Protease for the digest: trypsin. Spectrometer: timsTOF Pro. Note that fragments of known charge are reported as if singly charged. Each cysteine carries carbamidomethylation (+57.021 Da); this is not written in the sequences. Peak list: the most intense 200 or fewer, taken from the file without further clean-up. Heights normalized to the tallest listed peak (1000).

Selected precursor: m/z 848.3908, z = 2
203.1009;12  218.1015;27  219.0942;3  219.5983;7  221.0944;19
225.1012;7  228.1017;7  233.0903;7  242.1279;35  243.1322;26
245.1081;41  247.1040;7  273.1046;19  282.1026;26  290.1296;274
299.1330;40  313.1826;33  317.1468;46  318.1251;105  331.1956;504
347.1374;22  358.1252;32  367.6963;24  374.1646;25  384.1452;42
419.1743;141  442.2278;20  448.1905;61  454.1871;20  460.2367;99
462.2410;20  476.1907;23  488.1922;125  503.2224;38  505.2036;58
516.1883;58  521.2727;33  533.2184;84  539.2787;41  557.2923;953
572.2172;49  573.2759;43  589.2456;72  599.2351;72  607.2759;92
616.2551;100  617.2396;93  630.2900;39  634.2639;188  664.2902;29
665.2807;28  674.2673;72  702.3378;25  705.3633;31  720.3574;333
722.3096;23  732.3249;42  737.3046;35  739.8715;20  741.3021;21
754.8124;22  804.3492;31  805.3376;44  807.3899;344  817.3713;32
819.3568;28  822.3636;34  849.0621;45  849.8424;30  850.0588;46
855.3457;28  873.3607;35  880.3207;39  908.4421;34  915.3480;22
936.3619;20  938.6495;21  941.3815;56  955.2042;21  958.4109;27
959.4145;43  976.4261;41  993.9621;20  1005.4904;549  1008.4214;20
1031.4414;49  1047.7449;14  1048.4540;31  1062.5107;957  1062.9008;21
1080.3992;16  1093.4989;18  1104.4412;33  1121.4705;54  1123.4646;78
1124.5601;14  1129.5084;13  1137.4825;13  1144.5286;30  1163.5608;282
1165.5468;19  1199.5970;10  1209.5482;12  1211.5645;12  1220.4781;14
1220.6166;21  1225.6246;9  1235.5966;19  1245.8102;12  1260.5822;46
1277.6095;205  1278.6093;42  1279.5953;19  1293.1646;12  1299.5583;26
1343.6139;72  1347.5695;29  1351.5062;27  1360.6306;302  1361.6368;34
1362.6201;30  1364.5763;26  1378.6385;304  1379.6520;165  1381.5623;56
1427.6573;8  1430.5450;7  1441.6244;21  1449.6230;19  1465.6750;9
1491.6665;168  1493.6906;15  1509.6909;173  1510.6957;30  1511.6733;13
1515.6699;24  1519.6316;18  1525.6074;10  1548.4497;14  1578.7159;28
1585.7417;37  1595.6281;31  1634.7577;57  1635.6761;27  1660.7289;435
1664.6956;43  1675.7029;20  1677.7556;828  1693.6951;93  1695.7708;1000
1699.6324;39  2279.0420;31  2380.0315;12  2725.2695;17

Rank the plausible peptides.
1) WMTNTGPTSYPEPSK: firm, 99%

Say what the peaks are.
- 1695.7708: precursor+
- 1062.5107: y10+
- 557.2923: y5+
- 1005.4904: y9+
- 331.1956: y3+
- 807.3899: y7+
- 720.3574: y6+
- 1378.6385: y13+
- 1360.6306: y13-H2O+
- 1163.5608: y11+
- 290.1296: a2+
- 1277.6095: y12+
- 634.2639: b5+
- 1509.6909: y14+
- 1491.6665: y14-H2O+
- 1379.6520: y13+ isotope
- 419.1743: b3+
- 318.1251: b2+
- 616.2551: b5-H2O+
- 460.2367: y4+
- 617.2396: b5-NH3+
- 533.2184: b4+
- 674.2673: b6-NH3+
- 516.1883: b4-NH3+
- 1121.4705: b10-H2O+
- 317.1468: TNT internal
- 1260.5822: y12-NH3+
- 573.2759: y11-H2O++
- 1278.6093: y12+ isotope
- 539.2787: y5-H2O+
- 976.4261: b9+
- 299.1330: TNT-H2O internal
- 630.2900: y12-H2O++
- 1361.6368: y13-H2O+ isotope
- 908.4421: y8+
- 313.1826: y3-H2O+
- 1510.6957: y14+ isotope
- 1347.5695: b12-H2O+
- 958.4109: b9-H2O+
- 374.1646: TNTG internal
- 702.3378: y6-H2O+
- 347.1374: MTN internal
- 442.2278: y4-H2O+

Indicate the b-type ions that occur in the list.
b2, b3, b4, b5 and b9.

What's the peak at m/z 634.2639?
m/z 634.2639 = b5+; the first 5 residues (WMTNT), charge 1+.

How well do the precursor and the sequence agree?
Expected m/z 848.3878; deviation +3.6 ppm.

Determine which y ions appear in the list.
y3, y4, y5, y6, y7, y8, y9, y10, y11, y12, y13 and y14.